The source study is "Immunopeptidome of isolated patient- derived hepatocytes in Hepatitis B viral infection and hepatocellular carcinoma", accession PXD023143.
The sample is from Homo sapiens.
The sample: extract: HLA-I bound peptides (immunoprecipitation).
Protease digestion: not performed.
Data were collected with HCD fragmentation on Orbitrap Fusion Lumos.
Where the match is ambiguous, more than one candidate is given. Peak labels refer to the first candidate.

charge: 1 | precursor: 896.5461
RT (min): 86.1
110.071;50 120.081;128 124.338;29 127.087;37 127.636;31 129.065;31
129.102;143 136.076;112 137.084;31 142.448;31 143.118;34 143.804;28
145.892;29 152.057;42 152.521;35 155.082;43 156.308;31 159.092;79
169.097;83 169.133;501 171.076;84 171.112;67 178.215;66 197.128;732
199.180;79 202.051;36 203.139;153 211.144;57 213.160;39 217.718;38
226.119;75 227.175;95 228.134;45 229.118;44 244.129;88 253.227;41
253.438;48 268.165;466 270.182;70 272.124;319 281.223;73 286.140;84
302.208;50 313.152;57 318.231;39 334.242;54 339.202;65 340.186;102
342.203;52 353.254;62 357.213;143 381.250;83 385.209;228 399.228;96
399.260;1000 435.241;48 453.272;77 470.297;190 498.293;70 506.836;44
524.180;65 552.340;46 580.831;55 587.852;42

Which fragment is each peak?
203.139 = y2 +AL; 302.208 = y3 +V; 399.260 = y4 +P; 227.175 = b2 +LL; 342.203 = b3 +D; 399.228 = b4 +G; 498.293 = b5 +V; 381.250 = y4-H2O; 199.180 = a2; 470.297 = a5; 268.165 = internal-PVA; 272.124 = internal-DGV; 286.140 = internal-LDG; 385.209 = internal-LDGV

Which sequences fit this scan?
LLDGVPVAL
Probability: 98%
Also possible: n/a